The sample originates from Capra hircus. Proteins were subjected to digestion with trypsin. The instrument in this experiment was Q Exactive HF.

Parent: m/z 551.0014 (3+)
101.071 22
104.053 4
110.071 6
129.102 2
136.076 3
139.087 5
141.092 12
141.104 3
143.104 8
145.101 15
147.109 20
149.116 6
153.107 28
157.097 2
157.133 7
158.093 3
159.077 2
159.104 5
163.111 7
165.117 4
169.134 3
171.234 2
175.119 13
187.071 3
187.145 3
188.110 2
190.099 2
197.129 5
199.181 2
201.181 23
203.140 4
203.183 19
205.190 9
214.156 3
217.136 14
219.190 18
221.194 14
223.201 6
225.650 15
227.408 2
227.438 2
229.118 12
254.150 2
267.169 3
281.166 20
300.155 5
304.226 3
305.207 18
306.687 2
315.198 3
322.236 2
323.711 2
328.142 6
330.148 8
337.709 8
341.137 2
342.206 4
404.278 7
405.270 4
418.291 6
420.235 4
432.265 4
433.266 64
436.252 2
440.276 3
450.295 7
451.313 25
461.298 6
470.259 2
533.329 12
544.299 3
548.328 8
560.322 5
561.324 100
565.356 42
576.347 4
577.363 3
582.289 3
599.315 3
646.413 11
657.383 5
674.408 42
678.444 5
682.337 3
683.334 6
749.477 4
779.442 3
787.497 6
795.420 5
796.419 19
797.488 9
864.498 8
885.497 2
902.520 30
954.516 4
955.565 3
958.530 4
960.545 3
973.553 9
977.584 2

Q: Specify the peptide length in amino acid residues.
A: 9 residues in total.

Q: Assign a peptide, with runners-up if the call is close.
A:
1. [iTRAQ8plex]-QQIIDAINK[iTRAQ8plex] - 0.99

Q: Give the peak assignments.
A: 561.324: b2; 433.266: b1; 674.408: b3; 565.356: y2; 902.520: b5; 451.313: y1; 101.071: imm Q; 229.118: internal-ID; 533.329: a2; 646.413: a3; 973.553: b6; 548.328: y2-NH3; 864.498: y5; 787.497: b4; 678.444: y3; 300.155: internal-IDA; 657.383: b3-NH3; 749.477: y4; 405.270: a1; 960.545: y6-NH3; 544.299: b2-NH3; 187.071: internal-DA; 885.497: b5-NH3; 159.077: internal-DA-CO; 977.584: y6; 470.259: internal-QIID

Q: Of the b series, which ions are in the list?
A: b1, b2, b3, b4, b5 and b6.

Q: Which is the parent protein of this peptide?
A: Collagen alpha-3(VI) chain (A0A8C2RV80), residues 1694 to 1702 (shared; other genes: 9).